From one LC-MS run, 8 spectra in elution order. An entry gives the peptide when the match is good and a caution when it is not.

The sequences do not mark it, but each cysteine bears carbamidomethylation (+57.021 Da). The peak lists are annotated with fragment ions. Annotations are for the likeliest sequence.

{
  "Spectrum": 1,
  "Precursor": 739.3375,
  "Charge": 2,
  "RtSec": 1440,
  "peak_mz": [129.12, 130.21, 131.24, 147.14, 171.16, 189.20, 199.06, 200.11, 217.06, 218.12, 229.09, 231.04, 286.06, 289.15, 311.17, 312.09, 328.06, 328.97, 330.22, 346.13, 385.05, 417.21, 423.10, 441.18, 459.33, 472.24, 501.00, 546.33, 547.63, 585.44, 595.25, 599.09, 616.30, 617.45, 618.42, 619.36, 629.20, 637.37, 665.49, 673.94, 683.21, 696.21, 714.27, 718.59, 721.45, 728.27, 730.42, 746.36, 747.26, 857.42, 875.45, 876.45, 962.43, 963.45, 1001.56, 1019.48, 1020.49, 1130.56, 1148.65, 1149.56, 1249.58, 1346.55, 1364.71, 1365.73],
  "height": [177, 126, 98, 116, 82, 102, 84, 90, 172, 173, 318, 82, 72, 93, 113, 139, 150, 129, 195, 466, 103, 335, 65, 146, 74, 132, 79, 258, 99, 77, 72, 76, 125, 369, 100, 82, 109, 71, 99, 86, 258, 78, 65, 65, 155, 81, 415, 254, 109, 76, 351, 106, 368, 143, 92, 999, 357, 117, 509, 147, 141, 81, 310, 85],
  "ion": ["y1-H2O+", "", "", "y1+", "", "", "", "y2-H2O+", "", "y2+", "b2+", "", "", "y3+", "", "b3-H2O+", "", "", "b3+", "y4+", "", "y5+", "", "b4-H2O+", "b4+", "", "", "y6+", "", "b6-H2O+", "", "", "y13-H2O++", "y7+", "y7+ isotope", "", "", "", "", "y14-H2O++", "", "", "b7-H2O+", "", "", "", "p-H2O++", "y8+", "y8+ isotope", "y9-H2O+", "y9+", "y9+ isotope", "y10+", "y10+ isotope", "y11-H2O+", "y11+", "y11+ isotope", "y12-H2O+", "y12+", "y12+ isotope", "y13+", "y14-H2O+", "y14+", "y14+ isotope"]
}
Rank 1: IN(deam)TEGSEEAEAGAAK, firm, 99%

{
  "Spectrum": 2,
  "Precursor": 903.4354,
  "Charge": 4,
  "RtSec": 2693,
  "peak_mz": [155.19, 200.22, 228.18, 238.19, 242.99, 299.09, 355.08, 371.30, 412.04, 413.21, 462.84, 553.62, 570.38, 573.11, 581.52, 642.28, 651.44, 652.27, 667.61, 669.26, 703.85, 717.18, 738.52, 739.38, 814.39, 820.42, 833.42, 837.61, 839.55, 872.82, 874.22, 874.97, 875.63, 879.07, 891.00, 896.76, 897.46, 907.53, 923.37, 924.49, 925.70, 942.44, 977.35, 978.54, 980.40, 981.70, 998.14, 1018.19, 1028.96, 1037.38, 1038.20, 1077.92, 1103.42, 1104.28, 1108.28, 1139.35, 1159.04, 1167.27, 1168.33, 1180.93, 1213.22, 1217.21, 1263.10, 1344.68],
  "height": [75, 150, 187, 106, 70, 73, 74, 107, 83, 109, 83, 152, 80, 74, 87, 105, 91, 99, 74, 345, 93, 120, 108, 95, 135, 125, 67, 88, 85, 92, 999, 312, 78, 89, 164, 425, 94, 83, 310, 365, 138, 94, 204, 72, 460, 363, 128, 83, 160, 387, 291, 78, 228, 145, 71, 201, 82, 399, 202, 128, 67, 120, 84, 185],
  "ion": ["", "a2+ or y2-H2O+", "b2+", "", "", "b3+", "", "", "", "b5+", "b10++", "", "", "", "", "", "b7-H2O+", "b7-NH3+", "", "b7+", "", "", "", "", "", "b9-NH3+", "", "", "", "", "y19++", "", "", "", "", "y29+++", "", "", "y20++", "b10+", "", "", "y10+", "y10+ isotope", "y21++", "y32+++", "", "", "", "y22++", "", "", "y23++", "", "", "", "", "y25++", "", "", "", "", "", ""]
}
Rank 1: NLAGGQQPASPGTVGAMNNVGAGQGVGN(deam)KPGSDQTSSAK, tentative, 60%; or NLAGGQQPASPGTVGAMNNVGAGQ(deam)GVGNKPGSDQTSSAK, speculative, 10%; or NLAGGQQPASPGTVGAMNNVGAGQGVGNKPGSDQ(deam)TSSAK, speculative, 5%

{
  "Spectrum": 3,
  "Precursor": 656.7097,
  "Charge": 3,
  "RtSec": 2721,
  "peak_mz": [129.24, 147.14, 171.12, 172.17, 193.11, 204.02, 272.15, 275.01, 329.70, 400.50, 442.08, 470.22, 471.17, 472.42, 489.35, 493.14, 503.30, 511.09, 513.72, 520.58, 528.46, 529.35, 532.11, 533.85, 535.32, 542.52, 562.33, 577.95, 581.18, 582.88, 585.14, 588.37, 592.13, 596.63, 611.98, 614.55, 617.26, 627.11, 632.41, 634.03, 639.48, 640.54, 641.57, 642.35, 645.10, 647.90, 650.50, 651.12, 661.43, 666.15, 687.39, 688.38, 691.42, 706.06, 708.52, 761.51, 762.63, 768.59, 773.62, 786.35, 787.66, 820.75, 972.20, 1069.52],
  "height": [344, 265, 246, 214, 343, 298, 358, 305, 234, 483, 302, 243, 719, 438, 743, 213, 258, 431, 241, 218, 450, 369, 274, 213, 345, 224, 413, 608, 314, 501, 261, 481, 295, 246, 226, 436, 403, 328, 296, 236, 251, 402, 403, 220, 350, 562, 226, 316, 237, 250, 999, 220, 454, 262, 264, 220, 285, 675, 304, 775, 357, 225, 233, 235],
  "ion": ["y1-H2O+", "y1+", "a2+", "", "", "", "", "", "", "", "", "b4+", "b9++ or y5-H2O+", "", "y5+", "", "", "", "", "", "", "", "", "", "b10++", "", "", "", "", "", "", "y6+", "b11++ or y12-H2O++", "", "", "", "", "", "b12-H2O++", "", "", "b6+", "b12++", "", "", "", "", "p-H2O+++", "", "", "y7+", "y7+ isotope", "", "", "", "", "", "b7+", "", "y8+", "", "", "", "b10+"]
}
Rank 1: VVRDGLKGDELVVVN(deam)GVAK, good, 85%

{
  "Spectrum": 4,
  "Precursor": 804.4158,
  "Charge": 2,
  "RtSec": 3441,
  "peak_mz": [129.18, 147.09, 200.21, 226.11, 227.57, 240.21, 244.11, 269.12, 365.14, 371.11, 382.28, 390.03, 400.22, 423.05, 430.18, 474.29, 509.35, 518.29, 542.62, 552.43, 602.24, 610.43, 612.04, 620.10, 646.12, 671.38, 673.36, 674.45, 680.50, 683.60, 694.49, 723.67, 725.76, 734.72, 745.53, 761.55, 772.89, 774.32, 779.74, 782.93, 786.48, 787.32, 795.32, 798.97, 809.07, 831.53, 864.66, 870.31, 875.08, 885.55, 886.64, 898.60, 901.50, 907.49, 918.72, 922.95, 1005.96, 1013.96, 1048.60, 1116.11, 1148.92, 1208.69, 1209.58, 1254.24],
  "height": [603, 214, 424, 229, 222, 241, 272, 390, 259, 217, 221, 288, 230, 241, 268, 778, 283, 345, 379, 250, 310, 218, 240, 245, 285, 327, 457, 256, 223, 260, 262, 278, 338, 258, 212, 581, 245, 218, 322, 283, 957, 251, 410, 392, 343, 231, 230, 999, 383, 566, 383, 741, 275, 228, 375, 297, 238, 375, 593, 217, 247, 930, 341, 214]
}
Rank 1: unassigned

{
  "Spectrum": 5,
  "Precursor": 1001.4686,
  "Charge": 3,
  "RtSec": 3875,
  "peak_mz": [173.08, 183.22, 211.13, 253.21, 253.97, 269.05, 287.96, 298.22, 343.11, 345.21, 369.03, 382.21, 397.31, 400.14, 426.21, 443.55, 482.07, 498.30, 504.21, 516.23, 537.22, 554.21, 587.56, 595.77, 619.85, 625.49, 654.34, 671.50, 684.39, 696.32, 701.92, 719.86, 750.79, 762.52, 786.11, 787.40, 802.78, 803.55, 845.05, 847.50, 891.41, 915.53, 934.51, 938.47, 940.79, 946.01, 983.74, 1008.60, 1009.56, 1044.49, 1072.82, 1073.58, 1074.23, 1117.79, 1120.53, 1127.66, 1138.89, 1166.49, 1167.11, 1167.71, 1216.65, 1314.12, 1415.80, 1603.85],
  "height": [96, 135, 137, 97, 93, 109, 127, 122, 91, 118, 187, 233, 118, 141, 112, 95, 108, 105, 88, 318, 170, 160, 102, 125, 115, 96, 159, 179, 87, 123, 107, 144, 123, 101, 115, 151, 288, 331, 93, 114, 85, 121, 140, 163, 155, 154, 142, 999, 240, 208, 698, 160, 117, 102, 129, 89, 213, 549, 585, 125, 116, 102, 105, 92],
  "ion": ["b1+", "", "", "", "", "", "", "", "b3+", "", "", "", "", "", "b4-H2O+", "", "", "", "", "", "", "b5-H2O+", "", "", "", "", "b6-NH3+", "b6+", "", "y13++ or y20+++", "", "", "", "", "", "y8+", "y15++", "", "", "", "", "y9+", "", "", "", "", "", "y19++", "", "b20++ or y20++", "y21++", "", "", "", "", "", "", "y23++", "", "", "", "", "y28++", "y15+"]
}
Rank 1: (carb)-ELGTQVGMGAPVSEPDYGQQKGPNDTAGR, speculative, 35%

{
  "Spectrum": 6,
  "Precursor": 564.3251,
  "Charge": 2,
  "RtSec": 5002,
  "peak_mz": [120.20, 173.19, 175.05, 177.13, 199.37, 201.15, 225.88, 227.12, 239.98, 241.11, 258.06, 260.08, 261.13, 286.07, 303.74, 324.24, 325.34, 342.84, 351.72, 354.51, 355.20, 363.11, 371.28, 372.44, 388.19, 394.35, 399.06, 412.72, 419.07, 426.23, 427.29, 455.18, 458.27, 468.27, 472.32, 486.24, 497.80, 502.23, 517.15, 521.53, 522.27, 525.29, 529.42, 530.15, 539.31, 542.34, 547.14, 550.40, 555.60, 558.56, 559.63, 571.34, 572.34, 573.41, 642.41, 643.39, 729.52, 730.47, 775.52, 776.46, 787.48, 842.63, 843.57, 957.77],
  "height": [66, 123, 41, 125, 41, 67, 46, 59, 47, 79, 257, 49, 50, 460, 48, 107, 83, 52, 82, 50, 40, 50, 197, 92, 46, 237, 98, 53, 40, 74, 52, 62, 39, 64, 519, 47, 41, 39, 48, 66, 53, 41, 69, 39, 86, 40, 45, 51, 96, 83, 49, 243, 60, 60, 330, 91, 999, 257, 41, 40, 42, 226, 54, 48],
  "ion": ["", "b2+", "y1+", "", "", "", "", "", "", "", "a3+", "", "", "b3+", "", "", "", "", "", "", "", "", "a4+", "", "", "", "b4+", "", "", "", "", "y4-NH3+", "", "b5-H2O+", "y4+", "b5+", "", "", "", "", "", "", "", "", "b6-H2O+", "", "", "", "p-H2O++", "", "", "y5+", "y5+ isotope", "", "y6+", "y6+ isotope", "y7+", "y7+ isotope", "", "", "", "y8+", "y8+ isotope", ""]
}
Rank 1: N(deam)GLLSAVPSLR, firm, 99%

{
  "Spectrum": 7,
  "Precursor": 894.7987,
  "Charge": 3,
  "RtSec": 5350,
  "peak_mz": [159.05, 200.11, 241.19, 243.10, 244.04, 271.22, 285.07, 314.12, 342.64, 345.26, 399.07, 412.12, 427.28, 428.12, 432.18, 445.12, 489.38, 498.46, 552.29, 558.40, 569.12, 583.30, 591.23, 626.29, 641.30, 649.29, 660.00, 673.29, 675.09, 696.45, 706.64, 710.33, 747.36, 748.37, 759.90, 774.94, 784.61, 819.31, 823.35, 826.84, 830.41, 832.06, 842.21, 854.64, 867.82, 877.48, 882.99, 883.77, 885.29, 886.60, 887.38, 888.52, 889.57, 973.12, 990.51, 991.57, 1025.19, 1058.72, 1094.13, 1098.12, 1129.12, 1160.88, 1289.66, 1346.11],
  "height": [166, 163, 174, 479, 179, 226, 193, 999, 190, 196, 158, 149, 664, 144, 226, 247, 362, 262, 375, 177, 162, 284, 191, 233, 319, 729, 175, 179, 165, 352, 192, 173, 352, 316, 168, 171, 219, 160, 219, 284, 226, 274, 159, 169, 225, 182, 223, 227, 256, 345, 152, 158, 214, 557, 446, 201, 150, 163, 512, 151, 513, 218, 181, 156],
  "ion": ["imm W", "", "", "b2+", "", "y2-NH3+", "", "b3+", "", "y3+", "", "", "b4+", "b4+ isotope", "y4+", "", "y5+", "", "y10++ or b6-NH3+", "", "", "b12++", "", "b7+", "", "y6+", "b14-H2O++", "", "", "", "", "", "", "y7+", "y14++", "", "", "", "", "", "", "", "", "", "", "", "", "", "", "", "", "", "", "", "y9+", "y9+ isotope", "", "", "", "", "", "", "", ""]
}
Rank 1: (carb)-QAAIAAGIPEKATAWGLNQVCGSGLR, good, 90%

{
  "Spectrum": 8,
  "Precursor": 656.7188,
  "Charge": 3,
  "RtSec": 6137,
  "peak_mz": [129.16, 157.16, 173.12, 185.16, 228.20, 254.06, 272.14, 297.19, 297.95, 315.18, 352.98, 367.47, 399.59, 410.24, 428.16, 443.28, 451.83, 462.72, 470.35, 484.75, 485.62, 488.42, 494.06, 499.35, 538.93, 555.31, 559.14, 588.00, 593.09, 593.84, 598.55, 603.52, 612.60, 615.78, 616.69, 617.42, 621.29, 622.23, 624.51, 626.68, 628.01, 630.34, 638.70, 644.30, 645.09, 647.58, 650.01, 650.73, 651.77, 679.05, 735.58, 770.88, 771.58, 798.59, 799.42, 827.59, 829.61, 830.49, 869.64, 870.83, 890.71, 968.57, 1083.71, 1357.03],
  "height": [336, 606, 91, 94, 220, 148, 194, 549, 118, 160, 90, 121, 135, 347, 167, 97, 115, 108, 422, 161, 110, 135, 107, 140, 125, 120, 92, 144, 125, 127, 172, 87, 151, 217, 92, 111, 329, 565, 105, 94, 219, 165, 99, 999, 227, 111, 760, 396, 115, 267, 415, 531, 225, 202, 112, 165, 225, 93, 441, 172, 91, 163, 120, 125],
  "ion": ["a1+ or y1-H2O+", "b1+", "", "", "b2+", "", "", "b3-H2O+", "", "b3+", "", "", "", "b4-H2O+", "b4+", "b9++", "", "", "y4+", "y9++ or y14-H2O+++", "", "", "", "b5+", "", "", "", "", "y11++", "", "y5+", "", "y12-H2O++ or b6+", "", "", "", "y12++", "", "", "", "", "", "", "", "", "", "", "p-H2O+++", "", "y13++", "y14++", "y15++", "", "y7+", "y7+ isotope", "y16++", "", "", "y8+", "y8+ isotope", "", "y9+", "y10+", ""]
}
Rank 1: (carb)-LASIALDGTDVASIKPLLK, good, 90%

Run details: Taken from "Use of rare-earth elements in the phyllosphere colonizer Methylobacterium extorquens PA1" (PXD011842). The sample was taken from Methylorubrum extorquens PA1. Sample details: strain: PA1; material: bacterial cells; setting: in planta (Arabidopsis thaliana phyllosphere). Digestion: trypsin. Instrument: Orbitrap Fusion (fragmentation by HCD). The fragment scans are low resolution (about ±0.5 m/z).